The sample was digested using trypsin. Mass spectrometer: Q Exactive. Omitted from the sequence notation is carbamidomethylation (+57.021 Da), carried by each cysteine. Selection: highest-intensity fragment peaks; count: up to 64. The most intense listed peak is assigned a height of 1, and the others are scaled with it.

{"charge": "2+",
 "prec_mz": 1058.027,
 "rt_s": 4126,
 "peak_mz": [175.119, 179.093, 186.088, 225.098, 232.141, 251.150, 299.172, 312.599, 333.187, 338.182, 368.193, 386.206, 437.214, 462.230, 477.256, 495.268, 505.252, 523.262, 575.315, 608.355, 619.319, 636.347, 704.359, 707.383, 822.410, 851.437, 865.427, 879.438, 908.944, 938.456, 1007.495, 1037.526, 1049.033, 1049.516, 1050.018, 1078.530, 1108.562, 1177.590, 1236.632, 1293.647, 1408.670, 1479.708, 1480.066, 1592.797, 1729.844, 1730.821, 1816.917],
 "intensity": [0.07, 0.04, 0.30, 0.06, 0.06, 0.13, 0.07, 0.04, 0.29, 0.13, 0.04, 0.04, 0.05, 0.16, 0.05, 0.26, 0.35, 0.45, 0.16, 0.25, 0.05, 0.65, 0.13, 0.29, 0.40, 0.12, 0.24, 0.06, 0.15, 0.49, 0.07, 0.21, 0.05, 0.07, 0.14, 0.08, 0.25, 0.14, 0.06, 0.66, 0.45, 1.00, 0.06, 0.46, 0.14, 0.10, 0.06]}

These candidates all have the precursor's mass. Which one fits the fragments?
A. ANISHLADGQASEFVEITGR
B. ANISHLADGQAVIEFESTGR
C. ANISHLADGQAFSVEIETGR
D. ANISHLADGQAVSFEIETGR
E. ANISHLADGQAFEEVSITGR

Answer: D

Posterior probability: 99%
Peak labels:
y1 +R	175.119
y2 +G	232.141
y3 +T	333.187
y4 +E	462.230
y5 +I	575.315
y6 +E	704.359
y7 +F	851.437
y8 +S	938.456
y9 +V	1037.526
y10 +A	1108.562
y11 +Q	1236.632
y12 +G	1293.647
y13 +D	1408.670
y14 +A	1479.708
y15 +L	1592.797
y16 +H	1729.844
y16²⁺	865.427
y17²⁺ +S	908.944
b2 +AN	186.088
b3 +I	299.172
b4 +S	386.206
b5 +H	523.262
b6 +L	636.347
b7 +A	707.383
b8 +D	822.410
b9 +G	879.438
b10 +Q	1007.495
b11 +A	1078.530
b12 +V	1177.590
b4-H2O	368.193
b5-H2O	505.252
b6-NH3	619.319
a5	495.268
a6	608.355
prec-H2O²⁺	1049.033
prec-NH3²⁺	1049.516
SH internal	225.098
HL internal	251.150
ISH internal	338.182
HLAD internal	437.214
prec-NH3²⁺ isotope	1050.018